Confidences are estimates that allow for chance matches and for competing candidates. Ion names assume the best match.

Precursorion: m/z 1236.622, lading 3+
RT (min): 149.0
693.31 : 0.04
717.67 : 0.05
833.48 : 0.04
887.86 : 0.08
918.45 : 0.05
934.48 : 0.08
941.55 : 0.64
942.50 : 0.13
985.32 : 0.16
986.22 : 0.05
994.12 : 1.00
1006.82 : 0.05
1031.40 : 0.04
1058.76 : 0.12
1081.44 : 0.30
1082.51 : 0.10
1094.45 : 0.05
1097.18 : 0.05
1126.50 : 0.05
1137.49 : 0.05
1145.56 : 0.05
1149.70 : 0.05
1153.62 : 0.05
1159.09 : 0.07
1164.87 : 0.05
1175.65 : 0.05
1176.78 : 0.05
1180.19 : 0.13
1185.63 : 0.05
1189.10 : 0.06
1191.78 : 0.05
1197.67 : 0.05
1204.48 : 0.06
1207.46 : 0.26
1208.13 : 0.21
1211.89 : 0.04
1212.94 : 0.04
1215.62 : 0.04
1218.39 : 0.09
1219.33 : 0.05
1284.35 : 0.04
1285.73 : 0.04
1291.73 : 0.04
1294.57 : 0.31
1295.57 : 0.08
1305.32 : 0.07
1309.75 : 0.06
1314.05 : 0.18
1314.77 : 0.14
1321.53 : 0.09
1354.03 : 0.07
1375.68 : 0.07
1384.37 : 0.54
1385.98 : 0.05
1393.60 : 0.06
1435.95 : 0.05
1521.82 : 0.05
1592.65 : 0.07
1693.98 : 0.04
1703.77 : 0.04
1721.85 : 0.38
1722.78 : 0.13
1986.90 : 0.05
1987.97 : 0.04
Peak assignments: 833.48: y7 | 934.48: y8 +T | 1081.44: y9 +F | 1294.57: y11 +NV | 1393.60: y12 +V | 887.86: y16(2+) | 1986.90: y18 +PD | 994.12: y18(2+) | 1058.76: y19(2+) +E | 1137.49: y21(2+) +SA | 1384.37: y26(2+) | 941.55: b7 | 1321.53: b11 | 1521.82: b13 +LS | 1592.65: b14 +A | 1721.85: b15 +E | 1207.46: b22(2+) | 1314.05: b24(2+) +NV | 1703.77: b15-H2O | 985.32: y18-H2O(2+) or y18-NH3(2+) | 942.50: b7 M+1 | 1082.51: y9 M+1 | 1295.57: y11 M+1 | 1722.78: b15 M+1 | 1987.97: y18 M+1
Peptide matches:
1. [+229.1629]-LGPDDTLPGPELSAEPDGPLNVNVFTSAEELER | 0.90
Mods: a TMT 6/10/11-plex tag on the N-terminus
Intensity explained: 68%
Bonds covered: 12 of 32
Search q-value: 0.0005
Source protein: Protein eva-1 homolog B (EVA1B, Q9NVM1)
Precursor neutral mass: 3706.844 Da
Order not shown by the fragments: L1-L7, P8-E11, P16-D17, G18-N21, N23-V24, S27-R33

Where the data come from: The sample derives from Homo sapiens. Proteins were digested with trypsin. These are CID spectra acquired on Orbitrap Fusion Lumos. Expect fragment mass errors of up to 0.5 m/z.